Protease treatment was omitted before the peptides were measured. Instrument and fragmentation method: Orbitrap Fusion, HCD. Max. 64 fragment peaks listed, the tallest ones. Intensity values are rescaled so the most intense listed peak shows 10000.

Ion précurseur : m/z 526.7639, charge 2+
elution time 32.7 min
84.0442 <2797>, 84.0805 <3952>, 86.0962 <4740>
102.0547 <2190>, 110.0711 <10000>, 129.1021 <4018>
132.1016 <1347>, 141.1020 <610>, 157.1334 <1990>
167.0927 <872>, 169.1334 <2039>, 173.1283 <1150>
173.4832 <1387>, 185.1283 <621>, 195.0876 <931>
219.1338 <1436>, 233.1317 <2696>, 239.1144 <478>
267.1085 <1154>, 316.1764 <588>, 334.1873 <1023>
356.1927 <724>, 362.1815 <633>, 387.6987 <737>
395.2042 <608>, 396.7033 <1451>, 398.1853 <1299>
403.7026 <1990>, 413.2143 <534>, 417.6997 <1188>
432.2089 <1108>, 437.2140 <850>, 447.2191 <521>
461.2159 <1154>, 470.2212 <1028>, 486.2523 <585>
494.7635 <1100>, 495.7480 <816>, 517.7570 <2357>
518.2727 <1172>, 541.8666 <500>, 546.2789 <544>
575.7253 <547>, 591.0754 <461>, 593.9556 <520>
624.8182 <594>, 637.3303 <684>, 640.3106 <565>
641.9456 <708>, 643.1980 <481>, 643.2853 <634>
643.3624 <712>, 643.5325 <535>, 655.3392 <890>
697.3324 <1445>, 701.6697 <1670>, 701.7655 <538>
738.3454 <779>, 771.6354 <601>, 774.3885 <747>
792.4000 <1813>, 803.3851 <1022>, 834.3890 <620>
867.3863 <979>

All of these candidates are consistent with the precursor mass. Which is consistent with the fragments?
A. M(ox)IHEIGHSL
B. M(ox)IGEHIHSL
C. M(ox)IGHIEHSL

A (M(ox)IHEIGHSL).

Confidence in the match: firm
Interpreted peaks: y1 at 132.1016, y2 at 219.1338, y3 at 356.1927, y4 at 413.2143, y6 at 655.3392, y7 at 792.4000, y7^2 at 396.7033, b3 at 398.1853, b5 at 640.3106, b6 at 697.3324, b7 at 834.3890, b7^2 at 417.6997, b8^2 at 461.2159, y4-18 at 395.2042, y6-18 at 637.3303, y7-18 at 774.3885, y7-18^2 at 387.6987, b3-64 at 334.1873, a2 at 233.1317, parent-64^2 at 494.7635, parent-18^2 at 517.7570, int(GH-28) at 167.0927, int(GH) at 195.0876, int(HE-28) at 239.1144, int(HE) at 267.1085, int(HEIG) at 437.2140, immonium E-18 at 84.0442, immonium L/I at 86.0962, immonium E at 102.0547, immonium H at 110.0711